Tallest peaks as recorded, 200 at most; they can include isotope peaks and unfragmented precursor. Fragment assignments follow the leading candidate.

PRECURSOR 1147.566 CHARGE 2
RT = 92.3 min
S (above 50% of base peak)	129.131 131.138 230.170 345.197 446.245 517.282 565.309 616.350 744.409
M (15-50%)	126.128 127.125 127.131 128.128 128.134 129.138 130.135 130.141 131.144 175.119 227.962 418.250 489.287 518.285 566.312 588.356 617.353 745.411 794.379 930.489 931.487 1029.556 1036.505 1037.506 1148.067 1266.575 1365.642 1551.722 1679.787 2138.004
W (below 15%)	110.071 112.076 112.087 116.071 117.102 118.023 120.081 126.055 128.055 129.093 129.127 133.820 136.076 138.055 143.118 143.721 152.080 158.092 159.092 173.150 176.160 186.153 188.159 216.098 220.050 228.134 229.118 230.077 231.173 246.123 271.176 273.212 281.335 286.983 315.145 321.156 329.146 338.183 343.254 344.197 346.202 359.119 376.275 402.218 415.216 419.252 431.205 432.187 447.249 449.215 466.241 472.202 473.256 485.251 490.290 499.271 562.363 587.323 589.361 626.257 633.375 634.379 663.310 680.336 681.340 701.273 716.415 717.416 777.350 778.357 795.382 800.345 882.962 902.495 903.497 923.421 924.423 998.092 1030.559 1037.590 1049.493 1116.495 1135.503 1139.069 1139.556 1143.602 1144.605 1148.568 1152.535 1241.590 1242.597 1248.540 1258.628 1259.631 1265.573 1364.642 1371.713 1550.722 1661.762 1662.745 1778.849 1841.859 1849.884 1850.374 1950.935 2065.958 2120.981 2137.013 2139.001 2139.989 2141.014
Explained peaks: 175.119 y1 +R, 338.183 y2 +Y, 466.241 y3 +Q, 565.309 y4 +V, 680.336 y5 +D, 794.379 y6 +N, 923.421 y7 +E, 1036.505 y8 +I, 1265.573 y10 +ND, 1364.642 y11 +V, 1550.722 y12 +W, 345.197 b1 +[TMT6plex]-D, 446.245 b2 +T, 517.282 b3 +A, 616.350 b4 +V, 744.409 b5 +Q, 930.489 b6 +W, 1029.556 b7 +V, 1143.602 b8 +N, 1258.628 b9 +D, 1371.713 b10 +I, 158.092 y1-NH3, 321.156 y2-NH3, 449.215 y3-NH3, 663.310 y5-NH3, 777.350 y6-NH3, 1248.540 y10-NH3, 1661.762 y13-NH3, 499.271 b3-H2O, 1241.590 b9-NH3, 418.250 a2, 489.287 a3, 588.356 a4, 716.415 a5, 902.495 a6, 228.134 int(VQ), 229.118 int(DI), 230.077 int(ND), 315.145 int(QW), 329.146 int(VND), 359.119 int(END), 472.202 int(NDIE), 485.251 int(AVQW), 112.087 immonium R-NH3, 136.076 immonium Y, 159.092 immonium W, 230.170 whole tag, 126.128 reporter, 127.125 reporter, 127.131 reporter, 128.128 reporter, 128.134 reporter, 129.127 reporter, 129.131 reporter, 129.138 reporter, 130.135 reporter, 130.141 reporter, 131.138 reporter, 131.144 reporter, 231.173 whole tag isotope, 346.202 b1 isotope, 419.252 a2 isotope, 447.249 b2 isotope, 490.290 a3 isotope, 518.285 b3 isotope, 566.312 y4 isotope, 589.361 a4 isotope, 617.353 b4 isotope, 681.340 y5 isotope, 717.416 a5 isotope, 745.411 b5 isotope, 778.357 y6-NH3 isotope, 795.382 y6 isotope, 903.497 a6 isotope, 924.423 y7 isotope, 931.487 b6 isotope, 1030.559 b7 isotope, 1037.506 y8 isotope, 1144.605 b8 isotope, 1259.631 b9 isotope, 1266.575 y10 isotope
Sequence: [TMT6plex]-DTAVQWVNDIENDVQYR [secure, 99%]
PTMs: a TMT 6/10/11-plex tag on the N-terminus
Monoisotopic mass: 2293.1178 Da
Share of listed intensity explained: 78%
Cleavages seen: 16 of 16
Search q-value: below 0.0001
From protein: UDP-glucose:glycoprotein glucosyltransferase (Uggt, Q09332)

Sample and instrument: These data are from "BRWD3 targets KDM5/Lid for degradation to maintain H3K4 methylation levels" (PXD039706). In terms of species, the sample is from Drosophila melanogaster. Sample conditions: material: embryos; time: 18-24 h after egg laying; extract: anti-HA immunoprecipitation; mixed conditions: BRWD3-HA IP and Oregon-R control IP, 3 replicates each. Enzyme used for proteolysis: trypsin. Mass spectrometer Orbitrap Fusion, fragmentation HCD.